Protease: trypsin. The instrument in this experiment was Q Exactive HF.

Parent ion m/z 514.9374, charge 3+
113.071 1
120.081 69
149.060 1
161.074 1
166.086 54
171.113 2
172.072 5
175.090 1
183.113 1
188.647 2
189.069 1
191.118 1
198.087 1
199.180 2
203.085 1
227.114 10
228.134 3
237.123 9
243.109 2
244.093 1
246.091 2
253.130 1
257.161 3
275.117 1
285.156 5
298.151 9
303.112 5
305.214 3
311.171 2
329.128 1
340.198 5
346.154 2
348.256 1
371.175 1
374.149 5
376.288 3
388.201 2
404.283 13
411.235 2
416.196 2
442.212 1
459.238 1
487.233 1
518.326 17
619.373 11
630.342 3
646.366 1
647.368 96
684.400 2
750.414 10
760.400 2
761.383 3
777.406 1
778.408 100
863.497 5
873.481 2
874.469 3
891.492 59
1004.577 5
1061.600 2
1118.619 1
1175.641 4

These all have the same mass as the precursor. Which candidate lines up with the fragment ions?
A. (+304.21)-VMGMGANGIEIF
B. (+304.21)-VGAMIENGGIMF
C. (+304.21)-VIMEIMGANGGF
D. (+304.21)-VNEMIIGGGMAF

D - (+304.21)-VNEMIIGGGMAF.

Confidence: 0.99
Explained peaks:
* 778.408 = b(4)
* 647.368 = b(3)
* 120.081 = imm F
* 891.492 = b(5)
* 166.086 = y(1)
* 518.326 = b(2)
* 404.283 = b(1)
* 619.373 = a(3)
* 750.414 = a(4)
* 237.123 = y(2)
* 863.497 = a(5)
* 172.072 = internal GGG
* 1004.577 = b(6)
* 285.156 = internal IGGG
* 303.112 = internal GGGM
* 1175.641 = b(9)
* 305.214 = tag ion
* 630.342 = b(3)-NH3
* 376.288 = a(1)
* 761.383 = b(4)-NH3
* 228.134 = internal IGG
* 874.469 = b(5)-NH3
* 171.113 = internal IG
* 873.481 = b(5)-H2O
* 246.091 = internal GGM
* 760.400 = b(4)-H2O
* 1061.600 = b(7)
* 1118.619 = b(8)
* 203.085 = internal MA
* 189.069 = internal GM
* 161.074 = internal GM-CO
* 175.090 = internal MA-CO
* 244.093 = internal NE